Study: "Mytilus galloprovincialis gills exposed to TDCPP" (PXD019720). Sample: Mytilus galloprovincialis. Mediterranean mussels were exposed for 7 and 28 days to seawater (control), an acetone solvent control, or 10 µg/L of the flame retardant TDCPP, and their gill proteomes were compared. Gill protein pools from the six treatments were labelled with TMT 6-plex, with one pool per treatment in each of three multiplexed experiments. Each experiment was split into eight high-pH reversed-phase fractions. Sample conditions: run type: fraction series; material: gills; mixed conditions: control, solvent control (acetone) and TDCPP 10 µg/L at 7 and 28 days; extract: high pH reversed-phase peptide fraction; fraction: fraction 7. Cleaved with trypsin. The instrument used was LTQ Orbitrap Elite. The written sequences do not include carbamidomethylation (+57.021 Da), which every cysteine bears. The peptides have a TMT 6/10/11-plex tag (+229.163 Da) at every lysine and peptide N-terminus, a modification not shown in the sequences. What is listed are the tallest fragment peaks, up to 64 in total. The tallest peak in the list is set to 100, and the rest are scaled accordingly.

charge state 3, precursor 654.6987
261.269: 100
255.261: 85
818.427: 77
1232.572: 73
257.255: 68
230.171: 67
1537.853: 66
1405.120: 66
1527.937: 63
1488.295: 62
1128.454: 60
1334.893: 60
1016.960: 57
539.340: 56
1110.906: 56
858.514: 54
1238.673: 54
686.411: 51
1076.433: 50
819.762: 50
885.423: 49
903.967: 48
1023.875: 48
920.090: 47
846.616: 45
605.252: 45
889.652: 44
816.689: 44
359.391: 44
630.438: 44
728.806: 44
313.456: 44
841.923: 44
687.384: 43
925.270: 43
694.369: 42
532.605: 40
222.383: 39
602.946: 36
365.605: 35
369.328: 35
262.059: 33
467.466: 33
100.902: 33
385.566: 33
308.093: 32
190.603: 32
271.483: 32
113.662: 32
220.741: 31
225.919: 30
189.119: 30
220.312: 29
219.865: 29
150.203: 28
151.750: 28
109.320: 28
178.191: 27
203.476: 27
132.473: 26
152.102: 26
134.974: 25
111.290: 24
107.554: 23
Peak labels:
818.43 b6
230.17 tag ion
539.34 y2
686.41 y3
687.38 b5
Best hit: EGISAMPTFIFYK (good, 90%)
PTMs: only the fixed ones | Monoisotopic mass: 1961.0738 Da | Precursor mass error: +0.2 ppm | Explained intensity: 10% | Bond coverage: 4 of 12 | Measured neutral mass: 1961.074 Da | Order not fixed by the main ion series: E1-A5, P7-I10, Y12-K13